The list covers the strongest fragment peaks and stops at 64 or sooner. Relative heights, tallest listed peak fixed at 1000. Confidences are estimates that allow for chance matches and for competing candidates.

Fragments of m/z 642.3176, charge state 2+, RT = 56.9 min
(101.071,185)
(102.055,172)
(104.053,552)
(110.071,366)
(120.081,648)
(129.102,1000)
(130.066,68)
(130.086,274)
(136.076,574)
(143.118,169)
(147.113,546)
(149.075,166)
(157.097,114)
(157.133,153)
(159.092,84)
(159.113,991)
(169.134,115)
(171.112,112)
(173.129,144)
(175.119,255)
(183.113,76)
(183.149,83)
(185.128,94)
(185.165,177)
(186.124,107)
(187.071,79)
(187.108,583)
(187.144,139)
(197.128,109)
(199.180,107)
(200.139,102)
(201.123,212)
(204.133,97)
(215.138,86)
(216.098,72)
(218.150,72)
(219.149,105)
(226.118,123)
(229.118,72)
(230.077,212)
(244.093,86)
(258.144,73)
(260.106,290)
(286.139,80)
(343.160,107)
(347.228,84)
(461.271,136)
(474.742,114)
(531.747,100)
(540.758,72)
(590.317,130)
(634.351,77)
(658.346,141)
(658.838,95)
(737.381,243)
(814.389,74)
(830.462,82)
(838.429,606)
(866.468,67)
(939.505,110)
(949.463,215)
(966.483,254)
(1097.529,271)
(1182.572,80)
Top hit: SVMQTFENTVK, 0.99
PTMs: none
Chemical formula: C55H90N14O19S
Calculated mass: 1282.6227 Da
Error: -1.6 ppm
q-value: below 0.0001
From protein: Cysteine--tRNA ligase, cytoplasmic (100117013, A0A7M7G7S0)
Location: 122-132
Protein's organism: Nasonia vitripennis
Assignments:
- Imm-Q, 101.071
- Imm-E, 102.055
- Imm-M, 104.053
- Imm-F, 120.081
- y1-H2O, 129.102
- y1-NH3, 130.086
- y1, 147.113
- a2, 159.113
- int(TV-CO), 173.129
- int(TV-H2O), 183.113
- b2, 187.108
- int(TV), 201.123
- int(NT), 216.098
- int(EN), 244.093
- int(MQ), 260.106
- y3, 347.228
- y4, 461.271
- y8-H2O++, 474.742
- y9-NH3++, 540.758
- y5, 590.317
- y6, 737.381
- y7, 838.429
- y8-NH3, 949.463
- y8, 966.483
- y9, 1097.529

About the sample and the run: This one is from Nasonia vitripennis. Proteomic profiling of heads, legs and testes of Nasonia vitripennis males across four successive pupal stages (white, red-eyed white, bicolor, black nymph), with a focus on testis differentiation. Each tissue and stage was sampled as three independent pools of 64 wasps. Tissues crushed in liquid nitrogen, lysed in PBS with 0.1% SDS and protease inhibitors; 15 µg short-run SDS-PAGE, single band in-gel reduced, alkylated, trypsin-digested; label-free nanoLC-MS/MS on Q Exactive HF. Proteolytic enzyme: trypsin. Tandem mass spectra were obtained on Q Exactive HF.